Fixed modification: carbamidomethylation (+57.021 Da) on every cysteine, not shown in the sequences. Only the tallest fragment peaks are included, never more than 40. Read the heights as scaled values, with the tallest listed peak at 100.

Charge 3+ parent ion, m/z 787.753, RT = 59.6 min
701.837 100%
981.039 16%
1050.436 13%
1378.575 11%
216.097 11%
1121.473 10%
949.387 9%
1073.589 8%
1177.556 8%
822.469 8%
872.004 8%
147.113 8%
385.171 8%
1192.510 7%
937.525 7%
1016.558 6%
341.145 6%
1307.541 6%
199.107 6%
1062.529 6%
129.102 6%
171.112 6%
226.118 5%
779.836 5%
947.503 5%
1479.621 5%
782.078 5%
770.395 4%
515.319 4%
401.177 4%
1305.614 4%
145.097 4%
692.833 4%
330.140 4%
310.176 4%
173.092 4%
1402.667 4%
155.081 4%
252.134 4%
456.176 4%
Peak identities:
| m/z | ion |
|---|---|
| 129.102 | y1-H2O |
| 147.113 | y1 |
| 171.112 | int(AV) |
| 216.097 | b2 |
| 330.140 | b3 |
| 401.177 | b4 |
| 515.319 | y5 |
| 701.837 | b14-NH3^2 |
| 782.078 | precursor-NH3^3 |
| 822.469 | y16^2 |
| 872.004 | y17^2 |
| 937.525 | y18^2 |
| 981.039 | y19^2 |
| 1016.558 | y20^2 |
| 1073.589 | y21^2 |
| 1402.667 | b14-NH3 |
ID: TNNASMVTSSLKNAVAKEPSLAK (fairly high, 90%)
Chemical formula: C99H173N29O35S | Share of listed intensity explained: 58% | Bond coverage: 8 of 22 | Neutral mass: 2360.237 Da | Order not shown by the fragments: T1-N2, T8-E18, P19-A22

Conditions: Protease for the digest: trypsin. Fragment spectra were generated by HCD and measured on Orbitrap Exploris 480.